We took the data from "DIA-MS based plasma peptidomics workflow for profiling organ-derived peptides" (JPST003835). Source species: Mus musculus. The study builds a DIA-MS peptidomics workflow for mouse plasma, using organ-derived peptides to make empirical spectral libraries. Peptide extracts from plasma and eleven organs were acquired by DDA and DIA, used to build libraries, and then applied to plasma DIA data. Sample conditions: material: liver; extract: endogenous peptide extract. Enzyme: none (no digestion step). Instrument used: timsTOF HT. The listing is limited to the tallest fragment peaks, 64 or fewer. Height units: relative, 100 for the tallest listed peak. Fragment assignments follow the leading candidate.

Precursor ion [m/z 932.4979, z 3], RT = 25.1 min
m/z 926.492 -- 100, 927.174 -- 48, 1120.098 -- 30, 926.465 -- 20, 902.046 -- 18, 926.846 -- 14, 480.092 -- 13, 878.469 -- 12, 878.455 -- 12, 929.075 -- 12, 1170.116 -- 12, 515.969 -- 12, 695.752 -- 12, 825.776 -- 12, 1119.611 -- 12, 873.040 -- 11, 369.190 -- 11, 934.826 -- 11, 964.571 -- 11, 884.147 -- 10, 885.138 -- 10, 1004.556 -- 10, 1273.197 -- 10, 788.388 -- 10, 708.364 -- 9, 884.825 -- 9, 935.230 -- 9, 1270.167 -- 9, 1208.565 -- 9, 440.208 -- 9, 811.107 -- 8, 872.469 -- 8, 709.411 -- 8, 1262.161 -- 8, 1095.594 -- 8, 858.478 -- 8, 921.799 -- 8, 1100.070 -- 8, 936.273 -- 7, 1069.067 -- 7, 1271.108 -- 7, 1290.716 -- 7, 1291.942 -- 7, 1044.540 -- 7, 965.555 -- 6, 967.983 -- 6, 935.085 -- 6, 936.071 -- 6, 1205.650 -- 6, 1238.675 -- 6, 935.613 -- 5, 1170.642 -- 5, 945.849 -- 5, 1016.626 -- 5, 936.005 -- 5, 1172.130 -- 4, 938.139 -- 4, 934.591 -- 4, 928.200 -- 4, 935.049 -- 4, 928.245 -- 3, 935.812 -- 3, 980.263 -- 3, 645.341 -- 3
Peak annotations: {"964.571": "y8", "1004.556": "y16(2+)", "1069.067": "y17(2+)", "1119.611": "y18(2+)", "1170.116": "y19(2+)", "1205.650": "y20(2+)", "1270.167": "y21(2+)", "788.388": "b7", "1044.540": "b17(2+)", "440.208": "b4-NH3", "1100.070": "b18-NH3(2+)", "926.492": "prec-H2O(3+)"}
Candidate: QKEATTEQQLRELFEKQKFKSAQ
Certainty: high, 90%
Modified residues: none
Molecular formula: C122H199N35O40
Calculated mass: 2794.4614 Da
Precursor mass error: +3.8 ppm
Backbone bonds with an ion: 8 of 22
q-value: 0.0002
Protein: Betaine--homocysteine S-methyltransferase 1 (Bhmt, O35490)
Location: 385-407
Precursor neutral mass: 2794.472 Da